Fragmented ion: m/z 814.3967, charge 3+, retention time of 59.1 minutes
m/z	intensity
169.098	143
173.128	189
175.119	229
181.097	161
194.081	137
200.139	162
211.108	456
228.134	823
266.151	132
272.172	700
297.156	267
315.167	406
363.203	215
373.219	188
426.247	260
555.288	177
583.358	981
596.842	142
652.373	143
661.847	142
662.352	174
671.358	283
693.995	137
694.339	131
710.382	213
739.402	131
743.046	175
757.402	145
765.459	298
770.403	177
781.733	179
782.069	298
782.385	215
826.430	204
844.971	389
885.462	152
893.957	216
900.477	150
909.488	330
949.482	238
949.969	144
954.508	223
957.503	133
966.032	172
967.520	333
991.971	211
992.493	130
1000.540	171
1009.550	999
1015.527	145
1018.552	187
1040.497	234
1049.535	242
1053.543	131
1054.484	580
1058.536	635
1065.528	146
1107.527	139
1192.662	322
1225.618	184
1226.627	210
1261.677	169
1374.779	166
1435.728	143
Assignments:
  175.119 y1
  200.139 a2
  211.108 b2-NH3
  228.134 b2
  272.172 y2
  297.156 b3-H2O
  315.167 b3
  373.219 y3
  583.358 y5
  596.842 y11-H3PO4 2+
  652.373 y6-H3PO4
  765.459 y7-H3PO4
  781.733 precursor-H3PO4 3+
  782.069 precursor-H3PO4 3+ isotope
  893.957 y16-H3PO4 2+
  1058.536 y19-H3PO4 2+
  1107.527 y19 2+
  1192.662 y11-H3PO4
Top hit: VQSLEGEKLS[Phospho]PKSDIS[Phospho]PLTPR (confidence 99%)
PTMs: phosphorylation on S10 and phosphorylation on S16
Intensity explained: 40%
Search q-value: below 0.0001
Organism: Mus musculus
Precursor neutral mass: 2440.168 Da
Residues whose order the peaks leave open: V1-Q2, L4-S16, P17-L18

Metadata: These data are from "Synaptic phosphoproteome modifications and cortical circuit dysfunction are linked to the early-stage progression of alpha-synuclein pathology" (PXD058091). In terms of species, the sample is from Mus musculus. Experimental condition: strain: C57; material: sensorimotor cortex homogenate; treatment: monomeric alpha-synuclein (control); time: 3 months post-injection; extract: phosphopeptide enrichment (PolyMAC). Proteolytic enzyme: trypsin. Precursors were fragmented using HCD; instrument: Orbitrap Fusion Lumos.